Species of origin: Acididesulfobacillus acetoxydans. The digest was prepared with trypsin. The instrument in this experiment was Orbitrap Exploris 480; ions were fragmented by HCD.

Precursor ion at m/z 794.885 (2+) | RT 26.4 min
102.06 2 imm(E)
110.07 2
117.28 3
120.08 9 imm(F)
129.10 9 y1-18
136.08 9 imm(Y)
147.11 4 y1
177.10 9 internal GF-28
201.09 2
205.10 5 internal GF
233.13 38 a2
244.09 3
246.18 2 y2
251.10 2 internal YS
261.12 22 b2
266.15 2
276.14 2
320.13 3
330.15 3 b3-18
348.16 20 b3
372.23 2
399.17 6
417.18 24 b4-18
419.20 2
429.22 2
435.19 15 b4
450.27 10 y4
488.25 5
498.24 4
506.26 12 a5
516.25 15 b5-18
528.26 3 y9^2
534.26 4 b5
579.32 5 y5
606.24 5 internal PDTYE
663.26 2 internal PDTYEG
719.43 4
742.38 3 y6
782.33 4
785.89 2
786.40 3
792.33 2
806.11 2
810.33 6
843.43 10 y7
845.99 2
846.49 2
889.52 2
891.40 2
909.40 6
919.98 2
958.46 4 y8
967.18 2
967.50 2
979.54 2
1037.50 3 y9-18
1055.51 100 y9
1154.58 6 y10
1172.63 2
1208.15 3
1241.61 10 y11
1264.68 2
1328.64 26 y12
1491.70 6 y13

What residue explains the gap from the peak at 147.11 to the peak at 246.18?
The step is 99.07; valine (V) has residue mass 99.07 and matches it.

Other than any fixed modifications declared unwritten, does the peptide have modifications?
No.

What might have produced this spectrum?
PYSSVPDTYEGFVK
How sure: almost certain, 99%

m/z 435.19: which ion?
Peak m/z 435.19 -> b4: the first 4 residues (PYSS), charge 1+.

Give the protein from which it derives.
Chemotaxis receptor methyltransferase CheR, N-terminal (DEACI_4018, A0A8S0Y4S7), residues 10 to 23.